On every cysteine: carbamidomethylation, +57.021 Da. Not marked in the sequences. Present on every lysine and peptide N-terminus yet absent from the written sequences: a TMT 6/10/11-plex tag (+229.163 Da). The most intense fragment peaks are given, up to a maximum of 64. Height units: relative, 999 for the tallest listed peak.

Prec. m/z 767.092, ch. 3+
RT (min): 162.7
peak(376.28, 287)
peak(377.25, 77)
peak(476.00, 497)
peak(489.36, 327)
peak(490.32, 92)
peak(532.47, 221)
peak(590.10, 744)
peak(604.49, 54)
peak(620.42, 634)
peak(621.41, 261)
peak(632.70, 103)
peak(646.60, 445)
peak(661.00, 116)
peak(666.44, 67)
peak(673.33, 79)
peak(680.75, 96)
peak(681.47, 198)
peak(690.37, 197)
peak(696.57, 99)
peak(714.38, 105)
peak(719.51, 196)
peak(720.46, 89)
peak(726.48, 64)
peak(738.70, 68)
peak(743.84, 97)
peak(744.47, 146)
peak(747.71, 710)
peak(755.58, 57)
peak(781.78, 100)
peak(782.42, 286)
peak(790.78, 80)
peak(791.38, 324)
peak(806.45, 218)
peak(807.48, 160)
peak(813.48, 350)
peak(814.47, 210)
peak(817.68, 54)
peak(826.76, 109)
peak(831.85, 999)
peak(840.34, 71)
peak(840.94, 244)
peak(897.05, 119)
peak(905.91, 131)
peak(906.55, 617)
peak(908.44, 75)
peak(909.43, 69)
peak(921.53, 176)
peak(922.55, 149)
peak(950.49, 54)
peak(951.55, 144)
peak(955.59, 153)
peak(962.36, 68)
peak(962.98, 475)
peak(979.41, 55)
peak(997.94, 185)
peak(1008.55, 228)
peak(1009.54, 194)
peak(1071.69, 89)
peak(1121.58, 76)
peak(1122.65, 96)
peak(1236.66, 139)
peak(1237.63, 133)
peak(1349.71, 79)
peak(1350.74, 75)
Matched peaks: 590.10 = b8²⁺, 747.71 = b11²⁺, 620.42 = y3, 476.00 = b6²⁺, 962.98 = b15²⁺, 646.60 = b9²⁺, 813.48 = b5, 489.36 = y2, 791.38 = b12²⁺, 376.28 = y1, 621.41 = y3 isotope, 1008.55 = y7, 532.47 = b7²⁺, 806.45 = y5, 814.47 = b5 isotope, 719.51 = y4, 921.53 = y6, 955.59 = y15²⁺, 1236.66 = y9, 1237.63 = y9 isotope, 905.91 = b14²⁺, 897.05 = b14-H2O²⁺, 714.38 = b4, 743.84 = y11²⁺, 490.32 = y2 isotope, 720.46 = y4 isotope, 1349.71 = y10, 377.25 = y1 isotope, 1121.58 = y8, 1350.74 = y10 isotope, 840.34 = b13²⁺, 666.44 = y10-H2O²⁺, 950.49 = b6
Proposed peptides:
#1 CPNLVHLDLSDSVMLK (0.99)
Modified residues: only the fixed ones | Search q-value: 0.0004 | Source protein: S-phase kinase-associated protein 2 (SKP2, Q13309) | Protein's organism: Homo sapiens | Neutral mass: 2298.254 Da | Order taken from the database: P2-L4

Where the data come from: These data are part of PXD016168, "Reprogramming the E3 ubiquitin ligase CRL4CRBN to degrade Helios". Organism of origin: Homo sapiens. Sample conditions: run type: fraction series; strain: Jurkat; material: cells; health: T-cell acute lymphoblastic leukemia cell line; time: 4 hours; tmt channels: vehicle (DMSO) x3, ALV1 1 µM, ALV2 1 µM; fraction: 2. The peptides result from digestion with trypsin. The instrument in this experiment was Orbitrap Fusion Lumos; ions were fragmented by CID. Expect fragment mass errors of up to 0.5 m/z.